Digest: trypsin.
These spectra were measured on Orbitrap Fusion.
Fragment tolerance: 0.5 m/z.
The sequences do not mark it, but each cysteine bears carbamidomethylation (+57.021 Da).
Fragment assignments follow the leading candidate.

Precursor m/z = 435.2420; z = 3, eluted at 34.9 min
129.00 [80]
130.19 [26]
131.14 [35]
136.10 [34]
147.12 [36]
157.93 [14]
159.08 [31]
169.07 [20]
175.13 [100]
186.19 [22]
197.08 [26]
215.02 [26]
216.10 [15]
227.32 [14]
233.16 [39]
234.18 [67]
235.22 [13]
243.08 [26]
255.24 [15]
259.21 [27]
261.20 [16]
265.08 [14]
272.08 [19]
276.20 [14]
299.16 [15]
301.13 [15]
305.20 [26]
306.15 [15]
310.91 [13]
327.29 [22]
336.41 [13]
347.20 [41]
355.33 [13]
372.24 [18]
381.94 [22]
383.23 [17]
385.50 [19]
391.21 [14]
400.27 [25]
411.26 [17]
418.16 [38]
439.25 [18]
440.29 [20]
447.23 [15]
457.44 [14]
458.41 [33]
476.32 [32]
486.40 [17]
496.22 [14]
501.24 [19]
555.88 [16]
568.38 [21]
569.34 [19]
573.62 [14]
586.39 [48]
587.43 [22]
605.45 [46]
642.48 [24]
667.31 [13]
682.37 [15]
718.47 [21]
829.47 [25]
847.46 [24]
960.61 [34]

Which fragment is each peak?
131.14 (a2); 147.12 (y1); 159.08 (b2); 234.18 (y2); 347.20 (y3); 440.29 (b5-NH3); 457.44 (b5); 476.32 (y4); 568.38 (b6-H2O); 573.62 (y10^2); 586.39 (b6); 587.43 (b6+i); 605.45 (y5); 718.47 (y6); 847.46 (y7); 960.61 (y8)

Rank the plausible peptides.
GTGKLEIEEISK
Posterior probability: 99%

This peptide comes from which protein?
Histidine--tRNA ligase, cytoplasmic (At3g02760, F4IYF8), residues 197 to 208 (not unique: other genes encoding it, 3).

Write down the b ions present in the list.
b2, b5 and b6.